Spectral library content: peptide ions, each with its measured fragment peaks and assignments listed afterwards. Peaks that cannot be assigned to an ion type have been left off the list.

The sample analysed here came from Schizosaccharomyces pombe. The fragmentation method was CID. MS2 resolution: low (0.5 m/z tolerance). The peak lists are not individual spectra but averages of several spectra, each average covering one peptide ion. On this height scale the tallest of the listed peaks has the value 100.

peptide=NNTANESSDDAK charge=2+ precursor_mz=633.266
[218.3, 3] (y2),
[229.0, 8] (b2),
[330.1, 4] (b3),
[333.3, 2] (y3),
[383.3, 3] (b4-H2O),
[448.2, 3] (y4),
[519.2, 4] (y10(2+)),
[535.3, 7] (y5),
[576.4, 4] (y11(2+)),
[622.3, 17] (y6),
[624.2, 100] (p-H2O(2+)),
[714.4, 3] (b7-NH3),
[751.3, 5] (y7),
[865.4, 23] (y8),
[866.3, 8] (y8+i),
[936.4, 24] (y9),
[937.5, 8] (y9+i),
[1031.4, 4] (b10-NH3),
[1037.3, 26] (y10),
[1038.4, 7] (y10+i),
[1048.4, 5] (b10)
Estimated probability: 0.99

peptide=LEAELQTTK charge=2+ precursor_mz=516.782
[215.1, 12] (a2),
[243.2, 23] (b2),
[314.3, 5] (b3),
[349.3, 6] (y3),
[443.2, 6] (b4),
[477.3, 10] (y4),
[507.6, 53] (p-H2O(2+)),
[590.3, 14] (y5),
[684.5, 4] (b6),
[719.4, 12] (y6),
[790.3, 100] (y7),
[791.4, 19] (y7+i),
[919.4, 4] (y8)
Estimated probability: 0.99